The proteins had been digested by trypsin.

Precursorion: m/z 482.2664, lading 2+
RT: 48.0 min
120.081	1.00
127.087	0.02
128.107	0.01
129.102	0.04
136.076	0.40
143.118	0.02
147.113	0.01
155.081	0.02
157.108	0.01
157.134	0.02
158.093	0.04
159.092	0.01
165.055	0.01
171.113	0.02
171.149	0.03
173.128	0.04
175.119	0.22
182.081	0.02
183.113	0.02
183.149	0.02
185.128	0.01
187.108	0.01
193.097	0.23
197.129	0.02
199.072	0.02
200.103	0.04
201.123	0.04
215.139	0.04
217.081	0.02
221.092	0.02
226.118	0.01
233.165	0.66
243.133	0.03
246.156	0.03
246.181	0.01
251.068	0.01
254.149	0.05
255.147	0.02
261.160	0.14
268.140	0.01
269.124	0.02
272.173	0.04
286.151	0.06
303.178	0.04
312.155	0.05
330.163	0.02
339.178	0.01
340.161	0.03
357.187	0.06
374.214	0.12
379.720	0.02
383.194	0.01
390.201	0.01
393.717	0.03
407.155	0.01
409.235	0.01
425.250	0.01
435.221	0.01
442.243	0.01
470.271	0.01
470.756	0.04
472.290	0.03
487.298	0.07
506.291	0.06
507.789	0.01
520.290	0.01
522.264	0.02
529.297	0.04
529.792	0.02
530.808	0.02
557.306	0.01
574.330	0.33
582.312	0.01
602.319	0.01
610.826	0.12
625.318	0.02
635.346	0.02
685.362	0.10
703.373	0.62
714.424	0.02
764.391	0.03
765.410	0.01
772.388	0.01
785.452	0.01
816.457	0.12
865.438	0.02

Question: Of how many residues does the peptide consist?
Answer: It has 8 residues.

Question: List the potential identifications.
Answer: FLESIAQR
How sure: 99%

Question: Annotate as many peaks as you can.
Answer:
175.119 y1 +R
303.178 y2 +Q
374.214 y3 +A
487.298 y4 +I
574.330 y5 +S
703.373 y6 +E
816.457 y7 +L
261.160 b2 +FL
390.201 b3 +E
157.108 y1-H2O
158.093 y1-NH3
286.151 y2-NH3
357.187 y3-NH3
470.271 y4-NH3
557.306 y5-NH3
685.362 y6-H2O
772.388 b7-NH3
233.165 a2
157.134 internal IA-CO
173.128 internal SI-CO
183.113 internal SI-H2O
185.128 internal IA
199.072 internal ES-H2O
200.103 internal AQ
201.123 internal SI
215.139 internal LE-CO
217.081 internal ES
243.133 internal LE
312.155 internal LES-H2O
330.163 internal LES
120.081 Imm-F

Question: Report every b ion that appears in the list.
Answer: b2 and b3.